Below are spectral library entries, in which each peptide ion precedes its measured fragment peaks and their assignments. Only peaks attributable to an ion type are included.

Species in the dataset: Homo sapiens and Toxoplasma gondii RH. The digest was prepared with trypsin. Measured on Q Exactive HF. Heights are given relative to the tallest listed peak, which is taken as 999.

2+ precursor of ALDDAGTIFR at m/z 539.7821
    120.081  22 "Imm-F"
    157.134  66 "a2+"
    175.120  33 "y1+"
    201.124  19 "LD-CO internal"
    229.119  17 "LD internal"
    302.099  15 "DDA internal"
    305.162  19 "y2-NH3+"
    322.189  13 "y2+"
    344.145  15 "LDD internal"
    435.271  17 "y3+"
    536.321  29 "y4+"
    593.342  221 "y5+"
    664.378  391 "y6+"
    779.405  487 "y7+"
    876.415  106 "y8-H2O+"
    894.433  999 "y8+"
Confidence: 99%

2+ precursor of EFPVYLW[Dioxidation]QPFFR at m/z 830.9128
    120.081  23 "Imm-F"
    136.076  13 "Imm-Y"
    169.134  44 "PV-CO internal"
    175.121  20 "y1+"
    197.129  24 "PV internal"
    249.124  18 "a2+"
    277.119  11 "b2+"
    356.160  12 "b3-H2O+"
    360.193  22 "PVY internal"
    455.235  19 "b4-H2O+"
    549.286  40 "y4-NH3+"
    566.311  56 "y4+"
    694.354  72 "y5+"
    895.411  207 "y6-NH3+"
    912.430  155 "y6+"
    1025.520  375 "y7+"
    1188.585  999 "y8+"
    1287.644  181 "y9+"
    1384.703  208 "y10+"
Confidence: 90%

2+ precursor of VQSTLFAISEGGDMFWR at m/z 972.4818
    120.081  28 "Imm-F"
    175.119  30 "y1+"
    215.140  11 "TL internal"
    216.098  12 "QS internal"
    228.135  41 "b2+"
    297.156  31 "b3-H2O+"
    315.166  15 "b3+"
    332.198  12 "LFA internal"
    361.197  19 "y2+"
    398.206  38 "b4-H2O+"
    639.309  161 "y4+"
    868.378  256 "y7+"
    1084.454  999 "y9+"
    1197.540  741 "y10+"
    1268.570  743 "y11+"
    1415.635  662 "y12+"
    1716.799  474 "y15+"
Confidence: 90%

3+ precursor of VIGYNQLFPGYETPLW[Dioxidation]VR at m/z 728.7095
    120.081  196 "Imm-F"
    136.076  93 "Imm-Y"
    175.120  64 "y1+"
    211.144  32 "PL internal"
    261.160  63 "LF internal"
    274.189  39 "y2+"
    351.701  86 "y5++"
    475.229  123 "y3-NH3+"
    492.252  60 "y3+"
    616.809  72 "y10-NH3++"
    675.334  168 "b6+"
    685.356  95 "y5-NH3+"
    702.394  999 "y5+"
    788.418  107 "b7+"
    803.434  280 "y6+"
    914.468  129 "y7-H2O+"
    932.475  442 "y7+"
    1152.550  250 "y9+"
    1249.626  743 "y10+"
Confidence: 90%